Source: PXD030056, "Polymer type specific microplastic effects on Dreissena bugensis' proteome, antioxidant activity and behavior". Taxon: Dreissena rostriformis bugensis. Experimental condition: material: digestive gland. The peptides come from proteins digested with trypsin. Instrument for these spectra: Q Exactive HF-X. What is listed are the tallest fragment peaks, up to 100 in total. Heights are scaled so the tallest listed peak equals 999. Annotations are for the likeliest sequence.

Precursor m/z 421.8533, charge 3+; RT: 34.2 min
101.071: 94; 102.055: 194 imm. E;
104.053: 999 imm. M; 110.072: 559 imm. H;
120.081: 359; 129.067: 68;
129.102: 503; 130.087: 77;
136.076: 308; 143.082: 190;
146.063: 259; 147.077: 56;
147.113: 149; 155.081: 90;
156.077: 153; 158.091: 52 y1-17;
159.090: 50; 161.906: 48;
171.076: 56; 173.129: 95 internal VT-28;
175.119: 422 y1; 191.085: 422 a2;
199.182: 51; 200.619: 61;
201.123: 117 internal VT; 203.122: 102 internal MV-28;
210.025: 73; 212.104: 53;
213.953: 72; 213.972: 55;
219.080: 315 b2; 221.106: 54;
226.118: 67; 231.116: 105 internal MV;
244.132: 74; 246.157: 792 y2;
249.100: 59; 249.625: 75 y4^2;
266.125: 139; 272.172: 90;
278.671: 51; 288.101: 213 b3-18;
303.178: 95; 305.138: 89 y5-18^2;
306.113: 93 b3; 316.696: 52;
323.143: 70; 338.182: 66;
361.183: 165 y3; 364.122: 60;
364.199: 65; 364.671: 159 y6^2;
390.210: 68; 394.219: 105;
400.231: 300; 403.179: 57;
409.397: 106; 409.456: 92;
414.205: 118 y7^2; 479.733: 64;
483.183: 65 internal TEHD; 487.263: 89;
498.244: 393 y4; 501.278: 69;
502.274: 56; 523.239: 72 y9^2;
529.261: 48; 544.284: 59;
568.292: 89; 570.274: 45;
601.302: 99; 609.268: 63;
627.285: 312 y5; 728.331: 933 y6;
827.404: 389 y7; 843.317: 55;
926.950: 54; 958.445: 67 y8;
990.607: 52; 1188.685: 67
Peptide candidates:
  MSSMVTEHDAR: high, 99%
Modified residues: none
Chemical formula: C49H82N16O19S2
Mass error: -0.2 ppm
Apparently also in the isolation window: KPGPGMPGGPGTGR, 3+, precursor 422.55. Ions: y4 390.210, y5 487.263, y6 544.284, b6 568.292, y7 601.302